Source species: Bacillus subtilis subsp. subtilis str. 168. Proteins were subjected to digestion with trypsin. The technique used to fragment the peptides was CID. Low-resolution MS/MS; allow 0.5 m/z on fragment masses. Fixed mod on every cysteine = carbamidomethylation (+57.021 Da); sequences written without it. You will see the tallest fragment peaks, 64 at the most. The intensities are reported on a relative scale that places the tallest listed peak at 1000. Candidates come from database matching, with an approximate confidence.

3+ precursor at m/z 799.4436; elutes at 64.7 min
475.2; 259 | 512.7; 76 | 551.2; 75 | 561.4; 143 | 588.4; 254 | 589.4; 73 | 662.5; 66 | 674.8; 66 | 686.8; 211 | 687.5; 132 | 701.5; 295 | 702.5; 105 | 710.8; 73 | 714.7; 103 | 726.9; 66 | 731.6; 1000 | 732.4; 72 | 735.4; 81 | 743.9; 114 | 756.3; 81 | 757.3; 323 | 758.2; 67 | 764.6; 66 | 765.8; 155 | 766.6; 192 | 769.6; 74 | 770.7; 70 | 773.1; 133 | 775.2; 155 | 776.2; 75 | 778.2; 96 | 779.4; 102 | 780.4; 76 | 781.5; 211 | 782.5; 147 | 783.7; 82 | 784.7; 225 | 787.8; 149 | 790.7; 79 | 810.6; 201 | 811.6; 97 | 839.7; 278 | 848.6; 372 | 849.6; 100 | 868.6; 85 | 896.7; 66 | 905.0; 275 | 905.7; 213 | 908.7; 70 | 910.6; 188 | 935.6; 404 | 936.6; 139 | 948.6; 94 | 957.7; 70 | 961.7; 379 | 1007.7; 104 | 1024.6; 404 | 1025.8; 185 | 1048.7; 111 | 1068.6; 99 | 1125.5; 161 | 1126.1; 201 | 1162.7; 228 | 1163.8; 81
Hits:
1. SPIGSGQGILNPLNLSFIIEQAK	0.90
Modifications: none; Molecular formula: C108H178N28O33; Calculated monoisotopic mass: 2395.3111 Da; Bond coverage: 10 of 22; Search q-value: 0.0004; Protein: Thiazole synthase (thiG, O31618); Residues: 156-178; Organism: Bacillus subtilis; Specificity: one end was not made by the enzyme; Order not shown by the fragments: S1-L10, E20-K23
Peaks accounted for: 475.2 (y(4)), 512.7 (b(11)++), 561.4 (b(12)++), 588.4 (y(5)), 589.4 (y(5) isotope), 701.5 (y(6)), 702.5 (y(6) isotope), 731.6 (b(15)++), 743.9 (y(13)++), 775.2 (b(16)++), 779.4 (b(9)-H2O), 839.7 (b(17)-H2O++), 848.6 (y(7)), 849.6 (y(7) isotope), 905.0 (b(18)++), 910.6 (b(10)), 935.6 (y(8)), 936.6 (y(8) isotope), 961.7 (b(19)++), 1024.6 (b(11)), 1025.8 (b(11) isotope), 1048.7 (y(9)), 1162.7 (y(10)), 1163.8 (y(10) isotope)